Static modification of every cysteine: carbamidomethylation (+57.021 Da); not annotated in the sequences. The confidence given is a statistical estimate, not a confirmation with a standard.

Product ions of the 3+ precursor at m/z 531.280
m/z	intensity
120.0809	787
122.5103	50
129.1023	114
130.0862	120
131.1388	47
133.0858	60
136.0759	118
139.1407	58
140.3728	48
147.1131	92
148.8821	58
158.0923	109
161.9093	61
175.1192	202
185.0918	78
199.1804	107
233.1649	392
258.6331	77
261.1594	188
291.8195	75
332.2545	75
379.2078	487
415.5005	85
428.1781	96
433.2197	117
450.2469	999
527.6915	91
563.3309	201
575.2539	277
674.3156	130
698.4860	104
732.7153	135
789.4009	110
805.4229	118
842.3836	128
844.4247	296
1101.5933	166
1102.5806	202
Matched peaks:
| m/z | ion |
|---|---|
| 175.1192 | y1 +R |
| 379.2078 | y3 +GF |
| 450.2469 | y4 +A |
| 563.3309 | y5 +I |
| 428.1781 | b4 |
| 674.3156 | b6 +FV |
| 844.4247 | b8 +LG |
| 158.0923 | y1-NH3 |
| 433.2197 | y4-NH3 |
| 185.0918 | a2 |
| 120.0809 | imm. F |
Sequence: DPTNFVLGANIAGFR
Certainty: 99%
Next best: none
Modified residues: none
Chemical formula: C72H110N20O21
Calculated monoisotopic mass: 1590.8154 Da
Cleavages seen: 7 of 14
Source protein: NADP-specific glutamate dehydrogenase (gdhA, P55990)
Location: 423-437
Precursor neutral mass: 1590.818 Da

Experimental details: Sample details: organism: Helicobacter pylori. Protein digestion was performed with trypsin.